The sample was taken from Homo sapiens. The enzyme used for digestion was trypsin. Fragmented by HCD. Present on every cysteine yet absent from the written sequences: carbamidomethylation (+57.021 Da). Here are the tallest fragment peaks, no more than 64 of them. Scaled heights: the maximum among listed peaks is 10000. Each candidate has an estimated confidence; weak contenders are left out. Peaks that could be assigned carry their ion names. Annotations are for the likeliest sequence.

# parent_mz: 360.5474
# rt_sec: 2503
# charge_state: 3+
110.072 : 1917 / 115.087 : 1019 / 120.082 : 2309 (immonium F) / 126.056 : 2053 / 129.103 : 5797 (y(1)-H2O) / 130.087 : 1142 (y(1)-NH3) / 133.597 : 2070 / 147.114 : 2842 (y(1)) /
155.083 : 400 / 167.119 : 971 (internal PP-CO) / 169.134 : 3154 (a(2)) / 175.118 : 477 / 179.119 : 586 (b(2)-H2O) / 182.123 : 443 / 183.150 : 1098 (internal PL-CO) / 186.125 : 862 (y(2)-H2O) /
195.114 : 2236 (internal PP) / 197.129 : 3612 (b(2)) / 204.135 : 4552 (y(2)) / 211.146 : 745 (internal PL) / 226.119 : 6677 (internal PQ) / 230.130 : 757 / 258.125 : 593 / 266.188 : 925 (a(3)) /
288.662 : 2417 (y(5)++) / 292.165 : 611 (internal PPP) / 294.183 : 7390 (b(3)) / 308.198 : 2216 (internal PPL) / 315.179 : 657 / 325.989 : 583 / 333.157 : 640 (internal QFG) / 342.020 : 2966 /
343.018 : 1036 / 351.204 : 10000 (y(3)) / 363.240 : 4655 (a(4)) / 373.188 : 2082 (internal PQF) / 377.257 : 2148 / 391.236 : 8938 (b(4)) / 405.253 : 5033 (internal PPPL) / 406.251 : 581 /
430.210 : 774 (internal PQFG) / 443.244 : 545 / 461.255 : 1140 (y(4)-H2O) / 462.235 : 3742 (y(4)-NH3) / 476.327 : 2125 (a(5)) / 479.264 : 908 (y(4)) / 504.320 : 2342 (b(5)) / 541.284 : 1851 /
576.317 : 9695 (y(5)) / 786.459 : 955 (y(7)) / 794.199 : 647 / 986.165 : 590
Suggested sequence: VPPPLPQFGK
Chance of being right: 0.98
Formula: C53H82N12O12; Calculated mass: 1078.6175 Da; Share of listed intensity explained: 83%; Protein: Creatine kinase S-type, mitochondrial (CKMT2, P17540); Location: 409-418; Measured neutral mass: 1078.620 Da; Residues whose order the peaks leave open: V1-P2